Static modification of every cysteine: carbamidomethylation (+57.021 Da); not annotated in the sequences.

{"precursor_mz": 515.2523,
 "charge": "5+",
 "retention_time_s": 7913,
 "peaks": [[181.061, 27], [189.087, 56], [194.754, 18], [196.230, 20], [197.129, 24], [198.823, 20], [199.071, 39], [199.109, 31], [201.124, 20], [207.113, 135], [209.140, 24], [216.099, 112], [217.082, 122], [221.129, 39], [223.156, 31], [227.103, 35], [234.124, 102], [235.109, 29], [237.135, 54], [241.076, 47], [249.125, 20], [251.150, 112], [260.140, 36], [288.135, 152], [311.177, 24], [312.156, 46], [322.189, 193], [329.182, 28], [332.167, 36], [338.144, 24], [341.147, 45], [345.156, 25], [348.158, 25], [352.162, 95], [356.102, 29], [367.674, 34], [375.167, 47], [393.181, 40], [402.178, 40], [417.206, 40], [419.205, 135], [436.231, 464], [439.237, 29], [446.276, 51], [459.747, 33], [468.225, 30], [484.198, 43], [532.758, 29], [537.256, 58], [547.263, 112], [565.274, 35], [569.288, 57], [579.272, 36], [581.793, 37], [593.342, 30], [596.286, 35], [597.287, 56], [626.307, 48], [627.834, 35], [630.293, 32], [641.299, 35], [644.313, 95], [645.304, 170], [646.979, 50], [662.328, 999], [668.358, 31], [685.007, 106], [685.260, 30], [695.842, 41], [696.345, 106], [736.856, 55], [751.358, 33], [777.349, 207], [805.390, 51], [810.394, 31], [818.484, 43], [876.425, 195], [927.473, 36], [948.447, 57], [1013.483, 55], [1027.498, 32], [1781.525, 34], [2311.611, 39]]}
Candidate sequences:
1) TFSQLSELHCDKLHVDPENFR [90%]
Calculated mass: 2571.2176 Da
Explained intensity: 63%
Cleavages seen: 9 of 20
Species: Homo sapiens
Observed mass: 2571.225 Da
Residues whose order the peaks leave open: T1-F2, S3-D11, K12-L13, F20-R21
Assigned peaks: 322.19 y2, 436.23 y3, 565.27 y4, 662.33 y5, 777.35 y6, 876.43 y7, 1013.48 y8, 627.83 y10^2, 249.13 b2, 419.21 y3-NH3, 547.26 y4-H2O, 644.31 y5-H2O, 645.30 y5-NH3, 221.13 a2, 189.09 internal SE-CO, 199.07 internal SE-H2O, 199.11 internal PE-CO, 201.12 internal LS, 207.11 internal FS-CO, 209.14 internal HV-CO, 216.10 internal SQ, 217.08 internal SE, 223.16 internal LH-CO, 227.10 internal PE, 235.11 internal FS, 237.14 internal HV, 251.15 internal LH, 312.16 internal VDP, 329.18 internal SQL, 341.15 internal PEN, 352.16 internal HVD

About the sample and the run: Species: Homo sapiens. Recorded for this sample: material: colon mucosa biopsy (sigmoid); clinical group: healthy control; method: nanoLC C18, Q Exactive Plus, positive DDA, label-free. Ion dissociation was performed by HCD.